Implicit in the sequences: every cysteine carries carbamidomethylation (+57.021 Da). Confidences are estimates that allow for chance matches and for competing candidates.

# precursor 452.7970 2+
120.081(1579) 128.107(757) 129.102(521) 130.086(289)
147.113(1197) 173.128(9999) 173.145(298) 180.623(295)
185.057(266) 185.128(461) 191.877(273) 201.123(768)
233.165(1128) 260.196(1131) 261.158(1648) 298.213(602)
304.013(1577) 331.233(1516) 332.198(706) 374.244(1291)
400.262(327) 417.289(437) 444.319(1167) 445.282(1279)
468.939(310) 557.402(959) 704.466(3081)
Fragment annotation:
immonium F: 120.081
y1-H2O: 129.102
y1-NH3: 130.086
y1: 147.113
a2: 173.128
int IA: 185.128
b2: 201.123
int IF-CO: 233.165
y2: 260.196
int IF: 261.158
int LIA: 298.213
y3: 331.233
int IFL: 374.244
y4: 444.319
int FLIA: 445.282
y5: 557.402
y6: 704.466
Candidate sequences:
1. SIFLIALK [99%]
Modifications: none; Intensity explained: 85%; Source protein: Pantothenate synthetase (panC, A0AAI8MNW9); Precursor neutral mass: 903.579 Da; Order not fixed by the main ion series: S1-I2

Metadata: Species of origin: Helicobacter cinaedi CCUG 18818 = ATCC BAA-847. Conditions of this sample: strain: ATCC BAA-847. Enzyme used for proteolysis: trypsin. Instrument of acquisition: Q Exactive HF.